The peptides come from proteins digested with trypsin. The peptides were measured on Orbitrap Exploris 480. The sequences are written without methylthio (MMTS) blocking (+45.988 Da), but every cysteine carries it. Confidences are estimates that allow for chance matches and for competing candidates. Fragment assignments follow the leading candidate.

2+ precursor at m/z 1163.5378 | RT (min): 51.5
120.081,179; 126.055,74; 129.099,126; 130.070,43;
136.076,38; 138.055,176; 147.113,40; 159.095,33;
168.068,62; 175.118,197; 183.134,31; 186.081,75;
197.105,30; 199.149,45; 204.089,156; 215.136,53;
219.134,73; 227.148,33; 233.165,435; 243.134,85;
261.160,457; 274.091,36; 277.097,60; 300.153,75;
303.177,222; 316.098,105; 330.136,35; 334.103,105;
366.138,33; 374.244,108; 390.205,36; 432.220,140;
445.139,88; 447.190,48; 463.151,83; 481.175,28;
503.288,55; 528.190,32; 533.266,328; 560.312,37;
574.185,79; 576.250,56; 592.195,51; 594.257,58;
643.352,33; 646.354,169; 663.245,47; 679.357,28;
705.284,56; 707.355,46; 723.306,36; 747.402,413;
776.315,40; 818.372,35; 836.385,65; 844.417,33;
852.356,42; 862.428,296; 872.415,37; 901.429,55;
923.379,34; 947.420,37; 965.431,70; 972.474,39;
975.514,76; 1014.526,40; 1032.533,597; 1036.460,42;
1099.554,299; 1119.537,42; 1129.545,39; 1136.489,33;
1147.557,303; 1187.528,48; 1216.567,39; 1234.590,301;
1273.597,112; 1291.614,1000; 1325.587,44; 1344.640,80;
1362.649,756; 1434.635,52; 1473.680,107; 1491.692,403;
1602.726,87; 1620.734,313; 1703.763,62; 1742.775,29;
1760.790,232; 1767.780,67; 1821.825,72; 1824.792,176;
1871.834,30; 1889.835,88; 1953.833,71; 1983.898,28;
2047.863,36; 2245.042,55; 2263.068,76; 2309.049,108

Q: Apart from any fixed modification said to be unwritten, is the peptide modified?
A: Yes, the following: oxidation on M6.

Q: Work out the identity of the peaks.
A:
| m/z | ion |
|---|---|
| 175.118 | y1 +R |
| 303.177 | y2 +Q |
| 432.220 | y3 +E |
| 533.266 | y4 +T |
| 646.354 | y5 +L |
| 747.402 | y6 +T |
| 862.428 | y7 +D |
| 975.514 | y8 +L |
| 1032.533 | y9 +G |
| 261.160 | b2 +FI |
| 374.244 | b3 +I |
| 503.288 | b4 +E |
| 560.312 | b5 +G |
| 836.385 | b7 +M[+15.9949]E |
| 965.431 | b8 +E |
| 1036.460 | b9 +A |
| 844.417 | y7-H2O |
| 1014.526 | y9-H2O |
| 1129.545 | y10-NH3 |
| 1216.567 | y11-NH3 |
| 1273.597 | y12-NH3 |
| 1344.640 | y13-NH3 |
| 1473.680 | y14-NH3 |
| 1602.726 | y15-NH3 |
| 818.372 | b7-H2O |
| 901.429 | b8-CH4SO |
| 947.420 | b8-H2O |
| 972.474 | b9-CH4SO |
| 233.165 | a2 |
| 447.190 | int. IEGM[+15.9949] |
| 463.151 | int. EGM[+15.9949]E |
| 120.081 | imm(F) |

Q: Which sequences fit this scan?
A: FIIEGM[+15.9949]EEAGSNGLDTLTEQR (prob. 0.90)

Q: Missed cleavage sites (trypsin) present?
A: It has none.

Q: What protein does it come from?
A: Cytosolic non-specific dipeptidase (EOD39_16164, A0A444V6J6, Acipenser ruthenus), residues 476 to 496 (shared; other genes: 2).

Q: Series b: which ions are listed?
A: b2, b3, b4, b5, b7, b8 and b9.

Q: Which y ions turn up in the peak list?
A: y1, y2, y3, y4, y5, y6, y7, y8 and y9.